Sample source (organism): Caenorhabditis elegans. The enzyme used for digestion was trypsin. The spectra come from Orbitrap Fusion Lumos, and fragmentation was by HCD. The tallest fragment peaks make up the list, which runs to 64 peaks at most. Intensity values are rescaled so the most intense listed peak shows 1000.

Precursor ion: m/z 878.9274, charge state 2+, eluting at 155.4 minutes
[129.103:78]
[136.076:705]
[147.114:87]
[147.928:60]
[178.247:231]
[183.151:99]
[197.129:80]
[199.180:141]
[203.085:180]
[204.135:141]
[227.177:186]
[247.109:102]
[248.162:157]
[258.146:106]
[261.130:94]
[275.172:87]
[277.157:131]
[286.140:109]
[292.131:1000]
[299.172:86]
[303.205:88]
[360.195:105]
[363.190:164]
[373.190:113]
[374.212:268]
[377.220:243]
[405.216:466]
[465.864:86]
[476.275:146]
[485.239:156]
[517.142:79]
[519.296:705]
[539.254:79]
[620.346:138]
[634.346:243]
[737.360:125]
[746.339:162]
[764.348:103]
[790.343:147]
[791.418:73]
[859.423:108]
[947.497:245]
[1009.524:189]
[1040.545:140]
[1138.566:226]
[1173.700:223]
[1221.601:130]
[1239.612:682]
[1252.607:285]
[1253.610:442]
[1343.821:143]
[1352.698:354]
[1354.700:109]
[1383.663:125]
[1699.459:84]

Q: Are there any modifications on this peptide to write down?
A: Yes, specifically oxidation on M3.

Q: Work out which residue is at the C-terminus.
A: It is lysine (K).

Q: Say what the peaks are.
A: y1+ +K at 147.114, y2+ +Q at 275.172, y4+ +PF at 519.296, y5+ +T at 620.346, y8+ +SWF at 1040.545, y10+ +PD at 1252.607, y11+ +M at 1383.663, b2+ +LL at 227.177, b3+ +M[Oxidation] at 374.212, y1-H2O+ at 129.103, y2-NH3+ at 258.146, y3-NH3+ at 405.216, a2+ at 199.180, internal-PFQ at 373.190

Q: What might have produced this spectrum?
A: LLM[Oxidation]MPDSWFTPFQK, high, 98%
Likely interfering peptide: GAYLITEDFLSAIDTK, 2+, precursor 878.95. Ions: y2+ at 248.162, b3+ at 292.131, y3+ at 363.190, y4+ at 476.275, y6+ at 634.346, y9+ at 1009.524, y10+ at 1138.566, y11+ at 1239.612, y12+ at 1352.698